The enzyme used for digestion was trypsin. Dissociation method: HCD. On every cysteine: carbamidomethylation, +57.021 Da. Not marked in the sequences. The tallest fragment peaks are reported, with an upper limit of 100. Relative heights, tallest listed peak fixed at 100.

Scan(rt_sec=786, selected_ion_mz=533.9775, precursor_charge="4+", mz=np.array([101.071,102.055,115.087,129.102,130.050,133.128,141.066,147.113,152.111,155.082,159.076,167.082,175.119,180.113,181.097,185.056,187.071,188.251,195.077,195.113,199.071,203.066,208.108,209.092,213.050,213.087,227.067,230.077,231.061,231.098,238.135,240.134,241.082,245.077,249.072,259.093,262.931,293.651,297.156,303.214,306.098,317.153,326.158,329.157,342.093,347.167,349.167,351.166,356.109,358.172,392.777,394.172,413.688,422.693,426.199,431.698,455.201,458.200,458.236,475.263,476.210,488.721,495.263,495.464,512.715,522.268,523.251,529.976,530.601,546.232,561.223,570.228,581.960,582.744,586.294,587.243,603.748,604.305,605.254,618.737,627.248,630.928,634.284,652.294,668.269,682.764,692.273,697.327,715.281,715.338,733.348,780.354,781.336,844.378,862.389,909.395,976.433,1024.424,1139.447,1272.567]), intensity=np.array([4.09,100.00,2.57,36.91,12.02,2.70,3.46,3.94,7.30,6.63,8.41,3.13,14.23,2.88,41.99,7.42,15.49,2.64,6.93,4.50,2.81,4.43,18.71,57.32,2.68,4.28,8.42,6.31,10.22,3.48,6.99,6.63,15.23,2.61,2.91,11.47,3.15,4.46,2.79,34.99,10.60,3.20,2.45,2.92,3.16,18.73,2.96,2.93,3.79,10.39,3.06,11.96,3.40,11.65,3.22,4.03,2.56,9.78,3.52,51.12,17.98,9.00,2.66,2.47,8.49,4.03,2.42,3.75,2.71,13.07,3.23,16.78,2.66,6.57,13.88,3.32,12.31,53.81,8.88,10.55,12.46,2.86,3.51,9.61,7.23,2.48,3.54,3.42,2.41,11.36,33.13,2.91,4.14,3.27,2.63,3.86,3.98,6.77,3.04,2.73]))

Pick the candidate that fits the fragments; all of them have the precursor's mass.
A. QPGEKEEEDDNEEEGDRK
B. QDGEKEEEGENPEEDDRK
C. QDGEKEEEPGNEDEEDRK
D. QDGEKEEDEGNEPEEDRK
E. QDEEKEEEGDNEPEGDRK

A.

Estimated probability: 99%
What each peak is: a1 at 101.071, immonium E at 102.055, y1-H2O at 129.102, y1 at 147.113, y2++ at 152.111, int. PG at 155.082, int. GE-CO at 159.076, int. GE at 187.071, int. DD-CO at 203.066, b2-H2O at 208.108, b2-NH3 at 209.092, int. ED-H2O at 227.067, int. DN at 230.077, int. DD at 231.061, int. EE-CO at 231.098, y4++ at 238.135, int. EE-H2O at 241.082, int. ED at 245.077, int. EE at 259.093, y5-H2O++ at 293.651, y2 at 303.214, b6-H2O++ at 326.158, int. GDR at 329.157, y6-H2O++ at 358.172, b4-H2O at 394.172, y7-H2O++ at 422.693, y7++ at 431.698, b8-H2O++ at 455.201, int. EGDR at 458.200, y4-NH3 at 458.236, y4 at 475.263, y8++ at 488.721, b9-H2O++ at 512.715, b5-H2O at 522.268, b5-NH3 at 523.251, y9++ at 546.232, b10-H2O++ at 570.228, y5-H2O at 586.294, y10++ at 603.748, y5 at 604.305, b11-H2O++ at 627.248, b6-NH3 at 652.294, y11++ at 668.269, y6-H2O at 715.338, y6 at 733.348, b7-H2O at 780.354, b7-NH3 at 781.336, y7-H2O at 844.378, y7 at 862.389, b8-H2O at 909.395, y8 at 976.433, b9-H2O at 1024.424, b10-H2O at 1139.447